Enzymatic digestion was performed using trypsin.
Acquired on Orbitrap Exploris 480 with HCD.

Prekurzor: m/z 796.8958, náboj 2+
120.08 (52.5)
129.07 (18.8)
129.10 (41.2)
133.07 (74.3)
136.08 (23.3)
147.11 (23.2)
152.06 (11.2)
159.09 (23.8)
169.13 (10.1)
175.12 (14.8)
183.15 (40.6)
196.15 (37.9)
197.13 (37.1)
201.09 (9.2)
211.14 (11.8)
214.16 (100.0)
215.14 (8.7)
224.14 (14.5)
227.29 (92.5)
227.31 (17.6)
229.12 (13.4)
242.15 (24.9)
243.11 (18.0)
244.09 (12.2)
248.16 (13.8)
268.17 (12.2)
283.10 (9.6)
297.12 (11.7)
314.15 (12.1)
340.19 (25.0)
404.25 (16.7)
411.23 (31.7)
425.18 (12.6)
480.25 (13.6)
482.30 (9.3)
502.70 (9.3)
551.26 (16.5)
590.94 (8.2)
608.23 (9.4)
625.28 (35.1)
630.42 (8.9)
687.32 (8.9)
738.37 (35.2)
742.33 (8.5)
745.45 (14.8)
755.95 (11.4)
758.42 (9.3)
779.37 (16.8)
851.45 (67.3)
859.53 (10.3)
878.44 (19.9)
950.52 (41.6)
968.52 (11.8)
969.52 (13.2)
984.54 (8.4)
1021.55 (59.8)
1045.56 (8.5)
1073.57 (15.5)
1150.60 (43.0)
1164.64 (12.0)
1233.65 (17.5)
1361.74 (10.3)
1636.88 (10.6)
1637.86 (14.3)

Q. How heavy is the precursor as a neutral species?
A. From (m/z − 1.00728) × 2 we get 1591.777 Da.

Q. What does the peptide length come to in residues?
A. It contains 14 residues.

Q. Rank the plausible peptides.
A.
* EANQEAVLLSLC(+45.99)TR	99%

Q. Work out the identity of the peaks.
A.
y1	175.12
b2	201.09
b3-H2O	297.12
internal ANQ	314.15
b4-H2O	425.18
y5	625.28
y6	738.37
b7	742.33
y7	851.45
y8	950.52
y9	1021.55
y10	1150.60

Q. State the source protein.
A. DEAD-box ATP-dependent RNA helicase 28 (RH28, Q9ZRZ8), residues 396 to 409 (shared; other genes: 4).

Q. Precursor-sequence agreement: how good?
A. Referenced to the computed m/z of 796.8922, the error is +4.5 ppm.

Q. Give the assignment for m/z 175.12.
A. Peak m/z 175.12 -> y1: the last residue (R), charge 1+.

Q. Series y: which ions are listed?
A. y1, y5, y6, y7, y8, y9 and y10.